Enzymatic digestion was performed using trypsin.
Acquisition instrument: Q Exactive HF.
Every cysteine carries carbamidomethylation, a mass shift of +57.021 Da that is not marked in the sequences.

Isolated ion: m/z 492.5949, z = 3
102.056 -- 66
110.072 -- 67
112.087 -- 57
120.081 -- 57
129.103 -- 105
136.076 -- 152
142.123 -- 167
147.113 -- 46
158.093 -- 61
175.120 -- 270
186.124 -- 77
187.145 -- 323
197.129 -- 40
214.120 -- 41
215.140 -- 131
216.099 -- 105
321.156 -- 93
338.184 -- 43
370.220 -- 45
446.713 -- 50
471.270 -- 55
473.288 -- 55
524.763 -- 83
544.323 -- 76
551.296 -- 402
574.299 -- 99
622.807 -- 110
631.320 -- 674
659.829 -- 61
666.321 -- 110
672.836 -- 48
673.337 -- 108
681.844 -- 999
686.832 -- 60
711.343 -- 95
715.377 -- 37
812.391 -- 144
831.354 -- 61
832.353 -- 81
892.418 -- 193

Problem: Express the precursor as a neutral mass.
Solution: Result 1474.763 Da; calc: (m/z − 1.00728) × 3.

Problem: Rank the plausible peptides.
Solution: ITNVRPEN[Deamidated]GGVYR
Estimated probability: 99%
Alternatives: none in contention

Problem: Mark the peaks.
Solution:
* 175.120 = y1
* 338.184 = y2
* 551.296 = y5
* 666.321 = y6
* 892.418 = y8
* 446.713 = y8++
* 524.763 = y9++
* 574.299 = y10++
* 631.320 = y11++
* 681.844 = y12++
* 215.140 = b2
* 158.093 = y1-NH3
* 321.156 = y2-NH3
* 622.807 = y11-NH3++
* 672.836 = y12-H2O++
* 197.129 = b2-H2O
* 187.145 = a2
* 186.124 = int(NV-CO)
* 214.120 = int(NV)
* 216.099 = int(TN)
* 370.220 = int(NVR)
* 471.270 = int(TNVR)
* 102.056 = imm(E)
* 112.087 = imm(R-NH3)
* 136.076 = imm(Y)